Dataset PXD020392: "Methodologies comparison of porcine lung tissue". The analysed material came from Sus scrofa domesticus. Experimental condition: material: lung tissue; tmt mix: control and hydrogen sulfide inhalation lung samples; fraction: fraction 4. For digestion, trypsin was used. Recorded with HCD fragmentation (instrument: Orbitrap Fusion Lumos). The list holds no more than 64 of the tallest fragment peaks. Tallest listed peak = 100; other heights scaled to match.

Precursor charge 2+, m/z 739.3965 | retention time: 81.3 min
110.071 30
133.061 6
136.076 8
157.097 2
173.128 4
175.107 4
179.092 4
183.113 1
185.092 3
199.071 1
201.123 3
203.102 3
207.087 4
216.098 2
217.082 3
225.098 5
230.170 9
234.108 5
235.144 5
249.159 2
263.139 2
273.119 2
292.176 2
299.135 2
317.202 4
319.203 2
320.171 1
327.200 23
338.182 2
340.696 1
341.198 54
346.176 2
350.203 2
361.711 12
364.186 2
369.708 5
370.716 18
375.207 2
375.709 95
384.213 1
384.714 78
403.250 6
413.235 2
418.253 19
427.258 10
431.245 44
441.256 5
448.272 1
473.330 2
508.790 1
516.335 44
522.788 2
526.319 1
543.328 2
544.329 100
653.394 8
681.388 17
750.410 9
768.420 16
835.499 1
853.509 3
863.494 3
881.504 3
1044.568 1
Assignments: 133.061 [y1 +N], 234.108 [y2 +T], 317.202 [b1 +[+229.1629]-S], 431.245 [b2 +N], 544.329 [b3 +I], 681.388 [b4 +H], 768.420 [b5 +S], 384.714 [b5(2+)], 881.504 [b6 +I], 441.256 [b6(2+)], 1044.568 [b7 +Y], 522.788 [b7(2+)], 216.098 [y2-H2O], 217.082 [y2-NH3], 413.235 [b2-H2O], 526.319 [b3-H2O], 750.410 [b5-H2O], 375.709 [b5-H2O(2+)], 863.494 [b6-H2O], 403.250 [a2], 516.335 [a3], 653.394 [a4], 853.509 [a6], 173.128 [int SI-CO], 175.107 [int TT-CO], 183.113 [int SI-H2O], 185.092 [int TT-H2O], 201.123 [int SI], 203.102 [int TT], 207.087 [int HS-H2O], 225.098 [int HS], 235.144 [int YV-CO], 263.139 [int YV], 320.171 [int IHS-H2O], 338.182 [int IHS], 346.176 [int SIY-H2O], 364.186 [int SIY], 110.071 [H immonium], 136.076 [Y immonium], 230.170 [cleaved tag]
Interpretation: [+229.1629]-SNIHSIYVTTN
Confidence: very strong
Other candidates: -
Chemical formula: C62[13C]4H105N16[15N]O21
Calculated monoisotopic mass: 1476.7775 Da
Explained intensity: 76%
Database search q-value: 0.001
Observed mass: 1476.778 Da
Cleavage: one end was not made by the enzyme
Stretches of unproven order: V8-T9